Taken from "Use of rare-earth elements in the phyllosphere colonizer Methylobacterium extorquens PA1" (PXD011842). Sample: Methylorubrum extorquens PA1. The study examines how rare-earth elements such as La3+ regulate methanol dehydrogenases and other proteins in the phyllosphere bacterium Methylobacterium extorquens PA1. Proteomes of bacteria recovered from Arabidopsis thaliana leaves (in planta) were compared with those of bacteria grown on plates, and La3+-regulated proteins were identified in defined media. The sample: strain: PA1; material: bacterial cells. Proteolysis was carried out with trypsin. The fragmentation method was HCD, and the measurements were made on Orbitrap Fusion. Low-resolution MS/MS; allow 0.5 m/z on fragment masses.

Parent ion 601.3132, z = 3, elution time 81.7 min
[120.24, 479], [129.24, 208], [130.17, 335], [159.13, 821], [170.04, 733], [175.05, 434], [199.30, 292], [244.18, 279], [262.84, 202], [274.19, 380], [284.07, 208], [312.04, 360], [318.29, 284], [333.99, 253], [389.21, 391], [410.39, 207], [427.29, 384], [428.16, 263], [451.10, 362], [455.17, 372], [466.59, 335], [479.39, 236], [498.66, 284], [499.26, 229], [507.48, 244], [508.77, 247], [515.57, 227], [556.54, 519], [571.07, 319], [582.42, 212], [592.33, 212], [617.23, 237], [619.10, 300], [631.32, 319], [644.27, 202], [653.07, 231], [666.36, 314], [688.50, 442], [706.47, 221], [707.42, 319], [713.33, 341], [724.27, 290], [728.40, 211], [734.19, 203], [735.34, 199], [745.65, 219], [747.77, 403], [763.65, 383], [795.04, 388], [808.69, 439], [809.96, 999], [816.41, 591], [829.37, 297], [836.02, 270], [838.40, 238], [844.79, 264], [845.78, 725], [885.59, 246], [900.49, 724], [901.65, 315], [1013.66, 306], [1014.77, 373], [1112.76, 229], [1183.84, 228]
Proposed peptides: {"WGLDFAVIGHTTDTLR": "high"}
Theoretical neutral mass: 1800.9159 Da | Intensity explained: 31% | Cleavages seen: 9 of 15 | Species: Methylorubrum extorquens
Identified fragments: 159.13 = imm(W), 900.49 = y8, 556.54 = y10++, 120.24 = imm(F), 808.69 = y15++, 175.05 = y1, 389.21 = y3, 451.10 = y8++, 707.42 = b13++, 901.65 = y8 isotope, 1013.66 = y9, 619.10 = b5, 244.18 = b2, 507.48 = y9++, 1112.76 = y10, 1183.84 = y11, 706.47 = y6, 592.33 = y11++